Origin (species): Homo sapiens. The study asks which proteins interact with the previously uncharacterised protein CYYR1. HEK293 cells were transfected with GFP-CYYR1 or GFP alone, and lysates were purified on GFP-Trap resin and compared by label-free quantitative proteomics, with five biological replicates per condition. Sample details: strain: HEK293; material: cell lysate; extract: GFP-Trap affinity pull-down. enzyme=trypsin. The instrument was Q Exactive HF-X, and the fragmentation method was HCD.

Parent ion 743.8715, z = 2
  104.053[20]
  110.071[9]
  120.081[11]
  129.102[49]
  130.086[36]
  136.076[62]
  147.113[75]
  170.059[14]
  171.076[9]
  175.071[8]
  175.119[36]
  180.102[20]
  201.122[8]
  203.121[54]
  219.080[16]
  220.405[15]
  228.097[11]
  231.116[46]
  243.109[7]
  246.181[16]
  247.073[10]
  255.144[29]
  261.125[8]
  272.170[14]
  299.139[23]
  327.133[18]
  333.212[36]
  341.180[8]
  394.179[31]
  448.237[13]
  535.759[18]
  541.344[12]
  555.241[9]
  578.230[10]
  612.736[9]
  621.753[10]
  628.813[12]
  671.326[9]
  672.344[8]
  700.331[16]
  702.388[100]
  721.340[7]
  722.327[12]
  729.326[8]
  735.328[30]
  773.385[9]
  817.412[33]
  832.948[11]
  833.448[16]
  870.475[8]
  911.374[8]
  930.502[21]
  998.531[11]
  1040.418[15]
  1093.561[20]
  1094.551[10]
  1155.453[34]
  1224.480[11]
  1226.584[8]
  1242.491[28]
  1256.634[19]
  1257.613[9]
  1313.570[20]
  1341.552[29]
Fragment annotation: 175.119 -> y1, 702.388 -> y6, 817.412 -> y7, 930.502 -> y8, 1093.561 -> y9, 1256.634 -> y10, 628.813 -> y10++, 231.116 -> b2, 394.179 -> b3, 203.121 -> a2, 555.241 -> int(YYLD), 104.053 -> M immonium, 136.076 -> Y immonium
First choice: MVYYLDPSSQKR
Posterior probability: 0.99
Mods: none
Formula: C66H103N17O20S
Monoisotopic mass: 1485.7286 Da
Precursor mass error: -0.1 ppm
Explained intensity: 36%
Protein: N-alpha-acetyltransferase 15, NatA auxiliary subunit (NAA15, Q9BXJ9)
Position in protein: 771-782
Species: Homo sapiens
Observed mass: 1485.728 Da
Order not shown by the fragments: M1-V2, P7-K11
Probable co-eluting peptide: GGGAFVQNSQPVAVR (2+), giving 243.109 -> b4, 541.344 -> y5, 870.475 -> y8, 998.531 -> y9